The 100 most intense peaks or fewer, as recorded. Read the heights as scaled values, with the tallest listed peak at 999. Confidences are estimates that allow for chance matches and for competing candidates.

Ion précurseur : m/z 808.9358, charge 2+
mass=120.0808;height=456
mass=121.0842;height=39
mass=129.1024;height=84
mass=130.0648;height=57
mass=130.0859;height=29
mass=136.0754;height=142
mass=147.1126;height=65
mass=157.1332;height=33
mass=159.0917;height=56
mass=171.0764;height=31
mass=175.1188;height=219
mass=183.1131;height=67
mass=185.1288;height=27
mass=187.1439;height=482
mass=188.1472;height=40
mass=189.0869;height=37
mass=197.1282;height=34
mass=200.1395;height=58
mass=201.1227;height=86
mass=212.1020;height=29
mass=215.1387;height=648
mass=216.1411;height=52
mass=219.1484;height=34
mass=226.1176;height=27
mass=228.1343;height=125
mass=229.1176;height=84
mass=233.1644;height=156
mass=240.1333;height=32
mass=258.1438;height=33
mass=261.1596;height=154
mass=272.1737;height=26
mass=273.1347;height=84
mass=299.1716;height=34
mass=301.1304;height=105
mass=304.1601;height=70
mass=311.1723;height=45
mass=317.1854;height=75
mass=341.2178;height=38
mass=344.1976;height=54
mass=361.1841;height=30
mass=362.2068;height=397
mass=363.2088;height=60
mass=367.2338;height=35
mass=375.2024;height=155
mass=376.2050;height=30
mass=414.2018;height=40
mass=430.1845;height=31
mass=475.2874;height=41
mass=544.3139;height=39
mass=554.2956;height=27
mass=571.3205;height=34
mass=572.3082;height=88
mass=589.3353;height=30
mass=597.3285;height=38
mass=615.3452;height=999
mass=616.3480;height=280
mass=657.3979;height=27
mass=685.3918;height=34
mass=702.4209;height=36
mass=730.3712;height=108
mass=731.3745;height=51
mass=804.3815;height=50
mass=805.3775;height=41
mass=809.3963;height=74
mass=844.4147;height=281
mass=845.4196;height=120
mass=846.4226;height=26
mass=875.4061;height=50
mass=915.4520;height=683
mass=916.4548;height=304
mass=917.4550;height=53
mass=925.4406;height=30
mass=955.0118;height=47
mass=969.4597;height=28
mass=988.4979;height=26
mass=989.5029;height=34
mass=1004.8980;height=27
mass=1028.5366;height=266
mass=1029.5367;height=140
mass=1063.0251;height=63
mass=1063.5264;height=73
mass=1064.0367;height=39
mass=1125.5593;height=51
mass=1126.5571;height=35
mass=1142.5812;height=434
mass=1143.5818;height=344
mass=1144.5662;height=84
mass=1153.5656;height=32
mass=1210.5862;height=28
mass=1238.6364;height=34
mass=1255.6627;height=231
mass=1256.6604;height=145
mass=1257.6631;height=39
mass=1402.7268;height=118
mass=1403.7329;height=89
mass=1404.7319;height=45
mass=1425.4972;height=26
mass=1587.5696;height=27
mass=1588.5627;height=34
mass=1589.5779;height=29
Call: TLFLNLANDPTIER
Posterior probability: 0.99
Other candidates: none
Intensity explained: 79%; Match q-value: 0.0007; Cleavage: one end was not made by the enzyme
Labelled peaks: {"175.12": "y1", "304.16": "y2", "615.35": "y5", "730.37": "y6", "844.41": "y7", "915.45": "y8", "1028.54": "y9", "1142.58": "y10", "1255.66": "y11", "1402.73": "y12", "215.14": "b2", "362.21": "b3", "475.29": "b4", "589.34": "b5", "702.42": "b6", "597.33": "y5-H2O", "414.20": "y7-NH3 2+", "1125.56": "y10-NH3", "1238.64": "y11-NH3", "197.13": "b2-H2O", "344.20": "b3-H2O", "571.32": "b5-H2O", "572.31": "b5-NH3", "685.39": "b6-NH3", "187.14": "a2", "157.13": "int LA-CO", "185.13": "int LA", "200.14": "int LN-CO", "228.13": "int LN", "233.16": "int LF-CO", "261.16": "int LF", "299.17": "int NLA", "341.22": "int LNL", "375.20": "int FLN", "120.08": "F immonium", "121.08": "F immonium 13C", "188.15": "a2 13C", "216.14": "b2 13C", "363.21": "b3 13C", "376.21": "int FLN 13C", "616.35": "y5 13C", "731.37": "y6 13C", "845.42": "y7 13C", "846.42": "y7 13C2", "916.45": "y8 13C", "917.46": "y8 13C2", "1029.54": "y9 13C", "1126.56": "y10-NH3 13C", "1143.58": "y10 13C", "1256.66": "y11 13C", "1257.66": "y11 13C2", "1403.73": "y12 13C", "1404.73": "y12 13C2"}

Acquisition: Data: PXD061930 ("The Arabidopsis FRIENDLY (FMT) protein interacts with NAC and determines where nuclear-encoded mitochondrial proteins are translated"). The sample was obtained from Arabidopsis thaliana. Conditions of this sample: material: seedlings; time: 8 days growth, 6 h biotin labelling; medium: liquid medium; extract: streptavidin-purified biotinylated proteins, on-bead trypsin digest. The sample was digested using trypsin. Recorded on Q Exactive Plus.